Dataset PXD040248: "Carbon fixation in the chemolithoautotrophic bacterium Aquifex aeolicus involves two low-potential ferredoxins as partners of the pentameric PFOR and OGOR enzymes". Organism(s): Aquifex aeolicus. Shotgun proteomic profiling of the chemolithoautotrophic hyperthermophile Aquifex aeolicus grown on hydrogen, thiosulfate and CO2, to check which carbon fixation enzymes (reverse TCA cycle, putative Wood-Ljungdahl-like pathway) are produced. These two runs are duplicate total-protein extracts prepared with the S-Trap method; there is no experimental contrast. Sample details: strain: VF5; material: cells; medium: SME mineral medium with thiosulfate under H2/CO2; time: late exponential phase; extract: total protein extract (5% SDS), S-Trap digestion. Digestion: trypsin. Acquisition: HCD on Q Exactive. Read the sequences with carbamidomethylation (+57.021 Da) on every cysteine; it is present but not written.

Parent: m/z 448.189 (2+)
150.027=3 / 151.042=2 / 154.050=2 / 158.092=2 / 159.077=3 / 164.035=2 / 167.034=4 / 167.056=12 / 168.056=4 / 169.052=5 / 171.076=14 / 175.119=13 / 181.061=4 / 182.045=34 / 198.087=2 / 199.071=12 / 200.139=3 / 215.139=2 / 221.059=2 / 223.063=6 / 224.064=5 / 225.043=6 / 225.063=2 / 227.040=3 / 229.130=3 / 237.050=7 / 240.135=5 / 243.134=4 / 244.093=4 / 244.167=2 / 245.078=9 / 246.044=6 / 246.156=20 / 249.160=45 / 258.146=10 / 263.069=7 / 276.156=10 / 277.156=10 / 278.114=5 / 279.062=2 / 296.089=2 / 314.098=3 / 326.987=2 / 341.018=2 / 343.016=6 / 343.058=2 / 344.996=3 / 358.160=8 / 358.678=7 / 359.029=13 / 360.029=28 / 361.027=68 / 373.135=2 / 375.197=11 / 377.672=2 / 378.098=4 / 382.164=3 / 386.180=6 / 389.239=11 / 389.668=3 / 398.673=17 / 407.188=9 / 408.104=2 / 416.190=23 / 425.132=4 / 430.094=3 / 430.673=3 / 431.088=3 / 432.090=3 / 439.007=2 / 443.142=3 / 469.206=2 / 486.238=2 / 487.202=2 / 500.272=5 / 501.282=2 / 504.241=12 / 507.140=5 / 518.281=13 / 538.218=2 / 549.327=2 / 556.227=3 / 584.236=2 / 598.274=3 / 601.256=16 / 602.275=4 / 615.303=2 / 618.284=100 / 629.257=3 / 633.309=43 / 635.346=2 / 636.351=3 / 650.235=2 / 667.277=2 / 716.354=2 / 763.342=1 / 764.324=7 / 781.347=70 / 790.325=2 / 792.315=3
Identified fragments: y2 276.156, y3 389.239, y4 518.281, y5 633.309, b2 263.069, b3 378.098, b4 507.140, y2-H2O 258.146, y4-H2O 500.272, y5-H2O 615.303, y6-NH3 2+ 382.164, b2-CH4SO 199.071, b3-CH4SO 314.098, b4-CH4SO 443.142, b5-CH4SO 556.227, precursor-CH4SO 2+ 416.190
Leading candidate: DM[+15.9949]DELEK
Chance of being right: 90%
Molecular formula: C35H58N8O17S; Calculated monoisotopic mass: 894.3641 Da; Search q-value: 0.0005; Source protein: Succinate--CoA ligase [ADP-forming] subunit beta (sucC, O67546); Location: 65-71